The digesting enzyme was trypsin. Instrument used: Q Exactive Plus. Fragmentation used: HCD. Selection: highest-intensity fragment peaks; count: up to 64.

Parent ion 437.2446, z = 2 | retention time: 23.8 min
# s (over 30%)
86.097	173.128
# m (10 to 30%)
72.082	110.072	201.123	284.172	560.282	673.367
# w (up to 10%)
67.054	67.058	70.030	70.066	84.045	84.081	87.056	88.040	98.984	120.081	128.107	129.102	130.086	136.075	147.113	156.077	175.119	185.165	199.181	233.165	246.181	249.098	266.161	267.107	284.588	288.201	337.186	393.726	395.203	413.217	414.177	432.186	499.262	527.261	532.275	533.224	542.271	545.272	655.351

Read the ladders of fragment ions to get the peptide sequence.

At charge 2+, a precursor m/z of 437.2446 gives a neutral mass of 872.475 Da.

y ladder, starting at 19.018 for water plus a proton, read from the C-terminus:
y1 147.113: +128.095 = K
y2 284.172: +137.059 = H
y3 413.217: +129.045 = E
y4 560.282: +147.065 = F
y5 673.367: +113.085 = L/I
From the end of the y ladder to the whole peptide (MH+): 200.11 = a gap consistent with L/I + S, or T + V

The steps fix <200.11>LFEHK, where a mass stands for residues that they leave open. Mass does not tell L from I, so L stands for either.

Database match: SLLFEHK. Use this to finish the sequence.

200.11: SL, 200.116 by calculation
The peptide's calculated mass is 872.476 Da.

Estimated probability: 99%
Identified fragments:
immonium E-H2O 84.045
immonium K-NH3 84.081
immonium L/I 86.097
immonium H 110.072
immonium F 120.081
y1-H2O 129.102
y1-NH3 130.086
y1 147.113
a2 173.128
b2 201.123
int(EH-H2O) 249.098
y2-H2O 266.161
int(EH) 267.107
y2 284.172
y5 2+ 337.186
y6 2+ 393.726
y3-H2O 395.203
y3 413.217
int(FEH) 414.177
int(LFEH) 527.261
y4-H2O 542.271
y4 560.282
y5-H2O 655.351
y5 673.367